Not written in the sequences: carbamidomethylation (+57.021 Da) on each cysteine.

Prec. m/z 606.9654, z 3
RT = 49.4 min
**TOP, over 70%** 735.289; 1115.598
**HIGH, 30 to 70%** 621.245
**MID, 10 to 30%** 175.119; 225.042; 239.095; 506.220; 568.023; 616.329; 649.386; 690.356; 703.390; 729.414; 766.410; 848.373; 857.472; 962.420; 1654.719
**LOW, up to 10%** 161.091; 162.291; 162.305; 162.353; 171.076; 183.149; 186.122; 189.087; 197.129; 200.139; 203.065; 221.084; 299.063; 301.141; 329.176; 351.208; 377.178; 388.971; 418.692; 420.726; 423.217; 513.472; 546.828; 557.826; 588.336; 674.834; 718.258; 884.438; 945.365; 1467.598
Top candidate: STGKEILQNLNDESDR
P(correct): 99%
Mods: none
Molecular formula: C73H123N23O31
Calculated mass: 1817.8755 Da
Precursor mass error: -0.6 ppm
Intensity explained: 47%
Bond coverage: 10 of 15
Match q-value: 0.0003
Observed mass: 1817.874 Da
Stretches of unproven order: S1-T2, G3-I6, S14-D15
Fragment assignments:
735.289,y6
621.245,y5
506.220,y4
175.119,y1
848.373,y7
729.414,b7
616.329,b6
857.472,b8
962.420,y8
718.258,y6-NH3
377.178,y3
420.726,b8-NH3++
189.087,b2
588.336,a6
171.076,b2-H2O
161.091,a2
186.122,internal GK
203.065,internal SD

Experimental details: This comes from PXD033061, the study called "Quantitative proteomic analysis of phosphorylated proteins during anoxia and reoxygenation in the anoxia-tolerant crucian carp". Sample source (organism): Carassius carassius. Sample conditions: material: brain; extract: phosphopeptides (TiO2 enrichment). Cleaved with trypsin. Instrument of acquisition: Q Exactive.